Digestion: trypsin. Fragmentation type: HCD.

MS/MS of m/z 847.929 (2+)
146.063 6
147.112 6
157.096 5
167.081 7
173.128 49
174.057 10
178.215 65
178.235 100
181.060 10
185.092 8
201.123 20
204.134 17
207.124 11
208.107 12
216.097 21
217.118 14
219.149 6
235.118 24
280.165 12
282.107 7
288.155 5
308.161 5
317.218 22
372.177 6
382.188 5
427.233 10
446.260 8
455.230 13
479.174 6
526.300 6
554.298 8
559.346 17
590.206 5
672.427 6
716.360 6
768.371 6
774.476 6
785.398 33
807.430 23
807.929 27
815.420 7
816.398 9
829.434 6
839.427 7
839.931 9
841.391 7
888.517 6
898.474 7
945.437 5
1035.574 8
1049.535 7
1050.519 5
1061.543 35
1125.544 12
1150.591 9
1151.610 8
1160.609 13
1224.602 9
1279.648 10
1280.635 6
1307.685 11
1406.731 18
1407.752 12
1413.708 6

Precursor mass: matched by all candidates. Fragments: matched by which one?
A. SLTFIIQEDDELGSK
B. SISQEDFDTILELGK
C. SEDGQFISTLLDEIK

B fits best. Number of matched b and y ions: 2 for A, 12 for B and 1 for C.

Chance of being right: 99%
Ions assigned:
- y1 +K, 147.112
- y2 +G, 204.134
- y3 +L, 317.218
- y4 +E, 446.260
- y5 +L, 559.346
- y6 +I, 672.427
- y8 +DT, 888.517
- y9 +F, 1035.574
- y10 +D, 1150.591
- y11 +E, 1279.648
- b2 +SI, 201.123
- b3 +S, 288.155
- a2, 173.128
- precursor-NH3^2, 839.427
- int(DFDT), 479.174
- precursor-NH3^2 M+1, 839.931